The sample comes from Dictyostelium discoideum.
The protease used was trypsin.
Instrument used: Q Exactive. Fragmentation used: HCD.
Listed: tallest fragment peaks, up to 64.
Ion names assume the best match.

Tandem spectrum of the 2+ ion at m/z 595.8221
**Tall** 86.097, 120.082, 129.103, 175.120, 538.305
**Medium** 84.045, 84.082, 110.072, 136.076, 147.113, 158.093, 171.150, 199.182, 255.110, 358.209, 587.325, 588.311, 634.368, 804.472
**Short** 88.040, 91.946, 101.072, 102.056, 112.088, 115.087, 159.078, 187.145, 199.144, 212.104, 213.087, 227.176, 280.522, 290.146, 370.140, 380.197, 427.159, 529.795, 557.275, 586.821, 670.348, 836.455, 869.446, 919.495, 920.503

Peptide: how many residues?
10 amino acid residues.

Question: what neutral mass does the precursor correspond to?
That works out to 1189.630 Da: (m/z − 1.00728) × 2.

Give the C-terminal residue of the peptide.
R, arginine.

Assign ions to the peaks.
mz,ion
84.05,immonium Q-NH3
86.10,immonium L/I
88.04,a1
101.07,immonium Q
112.09,immonium R-NH3
120.08,immonium F
158.09,y1-NH3
175.12,y1
199.18,int IL-CO
227.18,int IL
255.11,b2-NH3
370.14,b3-NH3
427.16,b4-NH3
529.80,y9-NH3++
538.31,y9++
557.28,b5
586.82,precursor-H2O++
587.33,precursor-H2O++ isotope
634.37,y5
670.35,b6
804.47,y7
869.45,b8
919.50,y8
920.50,y8 isotope

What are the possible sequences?
DRDGILQAFR [0.99]

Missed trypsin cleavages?
The peptide has 1, after R2.

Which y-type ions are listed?
y1, y5, y7, y8 and y9.

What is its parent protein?
RNA helicase (ifdA, P90529), residues 299 to 308.

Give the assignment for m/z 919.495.
You are looking at y8 at m/z 919.495, which corresponds to the last 8 residues (DGILQAFR), charge 1+.